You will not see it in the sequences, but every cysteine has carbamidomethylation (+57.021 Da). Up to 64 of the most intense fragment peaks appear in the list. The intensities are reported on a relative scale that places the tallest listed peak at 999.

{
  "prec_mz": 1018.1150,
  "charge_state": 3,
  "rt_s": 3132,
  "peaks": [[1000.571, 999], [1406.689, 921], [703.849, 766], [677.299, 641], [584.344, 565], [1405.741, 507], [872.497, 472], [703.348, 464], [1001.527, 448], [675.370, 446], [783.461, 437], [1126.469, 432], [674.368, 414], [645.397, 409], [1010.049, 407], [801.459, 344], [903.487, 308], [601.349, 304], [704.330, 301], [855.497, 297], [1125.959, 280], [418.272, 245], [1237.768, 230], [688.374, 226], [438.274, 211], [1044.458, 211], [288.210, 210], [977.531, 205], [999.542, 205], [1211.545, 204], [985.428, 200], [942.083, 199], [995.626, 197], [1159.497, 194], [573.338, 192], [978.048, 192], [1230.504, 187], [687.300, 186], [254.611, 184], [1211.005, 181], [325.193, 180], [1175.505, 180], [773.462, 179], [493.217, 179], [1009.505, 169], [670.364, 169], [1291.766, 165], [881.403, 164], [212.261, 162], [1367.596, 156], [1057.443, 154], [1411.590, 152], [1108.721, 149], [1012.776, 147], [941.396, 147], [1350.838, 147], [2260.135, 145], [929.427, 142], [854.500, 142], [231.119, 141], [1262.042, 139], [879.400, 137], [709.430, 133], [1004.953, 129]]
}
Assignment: VMWNTAVHSEFMHDHADYGFPSCEGK
Est. probability: 90%
PTMs: only the fixed ones; Precursor error: +16.2 ppm; Explained intensity: 19%; Protein: Glutathione reductase, mitochondrial (GSR, P00390); Residues: 112-137; Residues whose order the peaks leave open: V1-M2, W3-T5, S9-D14, G19-F20, P21-S22, C23-K26
Peak labels: 231.119 b(2), 493.217 y(4), 677.299 y(6), 881.403 y(8), 1004.953 b(17)(2+), 1044.458 y(9), 1057.443 y(18)(2+), 1125.959 y(19)(2+), 1126.469 y(19)(2+) 13C, 1159.497 y(10), 1175.505 y(20)(2+), 1211.005 y(21)(2+), 1230.504 y(11), 1367.596 y(12), 1411.590 y(24)(2+)
Apparently also in the isolation window: EIEGEEIEIVLAKPPDKK (2+), giving 584.344 y(5), 929.427 b(8), 1108.721 y(10), 1237.768 y(11)

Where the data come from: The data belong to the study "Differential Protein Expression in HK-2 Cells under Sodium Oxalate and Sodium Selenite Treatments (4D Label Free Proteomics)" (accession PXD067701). Derived from Homo sapiens. Experimental condition: strain: HK-2; material: cells. The protease used was trypsin. The fragmentation method was HCD, and the measurements were made on Q Exactive.